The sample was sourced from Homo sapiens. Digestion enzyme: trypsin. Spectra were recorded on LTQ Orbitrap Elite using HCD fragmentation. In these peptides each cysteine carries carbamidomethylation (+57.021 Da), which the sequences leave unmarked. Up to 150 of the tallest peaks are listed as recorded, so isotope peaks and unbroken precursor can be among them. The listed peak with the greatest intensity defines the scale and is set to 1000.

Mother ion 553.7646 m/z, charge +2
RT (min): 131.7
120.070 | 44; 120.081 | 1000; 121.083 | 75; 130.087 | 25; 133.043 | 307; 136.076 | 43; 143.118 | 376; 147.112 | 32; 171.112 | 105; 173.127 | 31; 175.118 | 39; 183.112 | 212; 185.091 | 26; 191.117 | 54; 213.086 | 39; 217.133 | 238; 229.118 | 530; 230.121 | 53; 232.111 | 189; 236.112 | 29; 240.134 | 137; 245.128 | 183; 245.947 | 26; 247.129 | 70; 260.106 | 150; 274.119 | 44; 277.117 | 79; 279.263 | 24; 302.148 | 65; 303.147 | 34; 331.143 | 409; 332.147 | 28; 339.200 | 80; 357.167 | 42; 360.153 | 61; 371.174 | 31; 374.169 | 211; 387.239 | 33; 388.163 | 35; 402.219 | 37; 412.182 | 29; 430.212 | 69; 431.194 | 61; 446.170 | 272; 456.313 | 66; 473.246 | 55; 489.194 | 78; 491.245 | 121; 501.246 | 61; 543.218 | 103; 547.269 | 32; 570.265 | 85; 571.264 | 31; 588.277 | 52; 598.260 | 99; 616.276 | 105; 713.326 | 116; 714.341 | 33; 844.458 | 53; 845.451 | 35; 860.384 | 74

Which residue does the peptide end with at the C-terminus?
V = valine.

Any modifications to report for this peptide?
None to report.

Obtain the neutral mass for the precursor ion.
In daltons, 1105.515, from (m/z − 1.00728) × 2.

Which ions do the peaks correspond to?
247.129 (y2) | 491.245 (y4) | 171.112 (b2) | 331.143 (b3) | 430.212 (b4) | 501.246 (b5) | 616.276 (b6) | 713.326 (b7) | 860.384 (b8) | 229.118 (y2-H2O) | 473.246 (y4-H2O) | 588.277 (y5-H2O) | 598.260 (b6-H2O) | 143.118 (a2) | 303.147 (a3) | 185.091 (int DP-CO) | 213.086 (int DP) | 217.133 (int PF-CO) | 232.111 (int CV-CO) | 245.128 (int PF) | 260.106 (int CV) | 274.119 (int IC) | 277.117 (int FE) | 360.153 (int DPF) | 374.169 (int PFE) | 431.194 (int ADPF) | 446.170 (int CVAD) | 489.194 (int DPFE) | 120.081 (Imm-F) | 133.043 (Imm-C(cam)) | 121.083 (Imm-F isotope) | 230.121 (y2-H2O isotope) | 332.147 (b3 isotope)

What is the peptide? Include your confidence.
GICVADPFEV [firm, 99%]